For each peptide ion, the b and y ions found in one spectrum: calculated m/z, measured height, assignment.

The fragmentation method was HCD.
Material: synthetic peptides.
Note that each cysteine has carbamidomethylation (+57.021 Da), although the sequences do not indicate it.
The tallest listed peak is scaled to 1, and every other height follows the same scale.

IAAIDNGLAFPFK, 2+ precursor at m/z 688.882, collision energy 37
147.113|0.15 <y1>
185.128|0.95 <b2>
256.166|0.52 <b3>
294.181|0.18 <y2>
391.234|1.00 <y3>
538.302|0.35 <y4>
609.340|0.17 <y5>
655.341|0.03 <b7>
722.424|0.04 <y6>
779.445|0.11 <y7>
893.488|0.12 <y8>
1008.515|0.27 <y9>
1121.599|0.07 <y10>
1192.636|0.09 <y11>
1263.673|0.05 <y12>

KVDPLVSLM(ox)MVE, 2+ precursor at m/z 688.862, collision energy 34
148.060|0.72 <y1>
228.171|0.07 <b2>
247.129|0.74 <y2>
326.705|0.02 <b6^2>
343.198|0.57 <b3>
370.221|0.10 <b7^2>
426.763|0.21 <b8^2>
440.250|0.02 <b4>
500.281|0.82 <b9^2>
525.205|0.10 <y4>
553.334|0.24 <b5>
565.801|0.13 <b10^2>
615.335|0.03 <b11^2>
638.289|0.01 <y5>
652.403|1.00 <b6>
725.321|0.02 <y6>
739.435|0.29 <b7>
852.519|0.60 <b8>
999.554|0.86 <b9>
1034.526|0.02 <y9>
1130.595|0.52 <b10>
1229.663|0.04 <b11>

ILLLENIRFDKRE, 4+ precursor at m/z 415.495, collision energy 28
227.175|0.23 <b2>
284.156|0.01 <y6^3>
340.259|0.02 <b3>
425.730|0.01 <y6^2>
432.257|0.25 <y3>
440.574|0.05 <y10^3>
478.268|0.07 <y11^3>
482.272|0.03 <y7^2>
539.294|0.17 <y8^2>
603.815|0.73 <y9^2>
660.357|1.00 <y10^2>
716.899|0.16 <y11^2>
773.441|0.09 <y12^2>

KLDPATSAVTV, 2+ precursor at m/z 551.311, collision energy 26
118.086|0.11 <y1>
219.134|0.80 <y2>
318.202|0.02 <y3>
357.213|0.07 <b3>
392.714|0.09 <b8^2>
442.248|0.08 <b9^2>
492.772|0.33 <b10^2>
525.303|0.02 <b5>
626.351|0.05 <b6>
713.383|0.06 <b7>
745.409|0.03 <y8>
784.420|0.43 <b8>
883.488|1.00 <b9>
984.536|0.21 <b10>

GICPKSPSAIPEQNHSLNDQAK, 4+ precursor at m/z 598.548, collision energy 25
171.113|0.02 <b2>
331.143|0.03 <b3>
449.726|0.04 <b9^2>
460.888|0.23 <y12^3>
498.583|0.01 <y13^3>
506.268|0.02 <b10^2>
642.302|0.03 <y11^2>
687.684|0.09 <y19^3>
688.362|0.03 <y6>
690.829|1.00 <y12^2>
741.027|0.18 <y20^3>
747.371|0.04 <y13^2>
782.889|0.02 <y14^2>
827.408|0.02 <b8>
874.932|0.01 <y16^2>
898.445|0.25 <b9>
1011.529|0.04 <b10>

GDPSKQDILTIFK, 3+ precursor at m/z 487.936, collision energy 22
173.056|0.20 <b2>
294.181|0.02 <y2>
311.202|0.03 <y5^2>
407.265|0.02 <y3>
421.206|0.06 <b8^2>
425.258|0.02 <y7^2>
477.748|0.02 <b9^2>
508.313|0.12 <y4>
553.334|0.02 <y9^2>
596.850|0.06 <y10^2>
621.397|0.18 <y5>
645.377|1.00 <y11^2>
728.321|0.06 <b7>
841.405|0.05 <b8>

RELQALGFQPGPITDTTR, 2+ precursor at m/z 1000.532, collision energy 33
175.119|0.31 <y1>
286.151|0.08 <b2>
377.214|1.00 <y3>
711.415|0.15 <b6>
915.505|0.15 <b8>
957.500|0.31 <y9>
1043.563|0.46 <b9>
1197.637|0.08 <b11>
1289.648|0.08 <y12>
1623.849|0.23 <b15>